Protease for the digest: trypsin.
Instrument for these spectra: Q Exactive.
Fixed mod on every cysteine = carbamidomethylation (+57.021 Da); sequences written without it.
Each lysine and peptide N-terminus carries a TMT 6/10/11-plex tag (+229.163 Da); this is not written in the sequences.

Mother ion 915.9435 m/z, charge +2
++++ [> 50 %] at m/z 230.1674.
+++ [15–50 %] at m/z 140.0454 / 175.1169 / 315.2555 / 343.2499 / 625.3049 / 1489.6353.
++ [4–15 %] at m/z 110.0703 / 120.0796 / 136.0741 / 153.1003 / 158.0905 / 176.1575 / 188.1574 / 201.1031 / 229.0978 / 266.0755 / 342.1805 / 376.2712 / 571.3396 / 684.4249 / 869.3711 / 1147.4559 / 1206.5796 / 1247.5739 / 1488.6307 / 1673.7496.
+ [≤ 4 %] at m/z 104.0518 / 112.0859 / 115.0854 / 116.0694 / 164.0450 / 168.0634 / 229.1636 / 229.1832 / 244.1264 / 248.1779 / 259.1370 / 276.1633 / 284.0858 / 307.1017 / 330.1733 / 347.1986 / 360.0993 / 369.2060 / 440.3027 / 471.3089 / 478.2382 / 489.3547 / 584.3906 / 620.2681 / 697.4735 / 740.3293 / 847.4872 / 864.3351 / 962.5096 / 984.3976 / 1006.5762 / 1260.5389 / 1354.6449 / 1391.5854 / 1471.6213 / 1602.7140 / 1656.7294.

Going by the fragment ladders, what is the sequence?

Precursor: m/z 915.9435; charge: 2+; neutral mass: 1829.872 Da.

y ladder, starting at 19.018 for water plus a proton, read from the C-terminus:
y1 175.1169: +156.0991 = R
y2 276.1633: +101.0464 = T
y3 347.1986: +71.0353 = A
y4 478.2382: +131.0396 = M
y5 625.3049: +147.0667 = F
y6 740.3293: +115.0244 = D
y7 869.3711: +129.0418 = E
y8 984.3976: +115.0265 = D
y9 1147.4559: +163.0583 = Y
y10 1260.5389: +113.0830 = L/I
y11 1391.5854: +131.0465 = M
y12 1488.6307: +97.0453 = P
Last y -> MH+ (whole peptide): 342.25 = L/I with the terminal +229.16

b series from the N-terminal end, starting value H+ (1.007):
b1 343.2499: +342.2426 = L/I with the terminal +229.16
b2 440.3027: +97.0528 = P
b3 571.3396: +131.0369 = M
b4 684.4249: +113.0853 = L/I
b5 847.4872: +163.0623 = Y
b6 962.5096: +115.0224 = D
b8 1206.5796: +244.0700 = a gap that may be D + E, or M(+15.99) + P (this step gives no order)

The peptide assignment is LPMLYDEDFMATR, for which the calculated mass is 1829.889 Da. The masses do not tell L from I, so that choice is not read from the ladders.

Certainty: 99%
Annotation: 104.05 Imm-M, 112.09 Imm-R-NH3, 120.08 Imm-F, 136.07 Imm-Y, 158.09 y_1-NH3, 175.12 y_1, 201.10 internal PM-CO, 229.10 internal PM, 230.17 cleaved tag, 259.14 y_2-NH3, 276.16 y_2, 315.26 a_1, 330.17 y_3-NH3, 342.18 internal PML, 343.25 b_1, 347.20 y_3, 360.10 internal DED, 440.30 b_2, 478.24 y_4, 571.34 b_3, 620.27 internal PMLYD, 625.30 y_5, 684.42 b_4, 740.33 y_6, 847.49 b_5, 869.37 y_7, 962.51 b_6, 984.40 y_8, 1147.46 y_9, 1206.58 b_8, 1260.54 y_10, 1391.59 y_11, 1488.63 y_12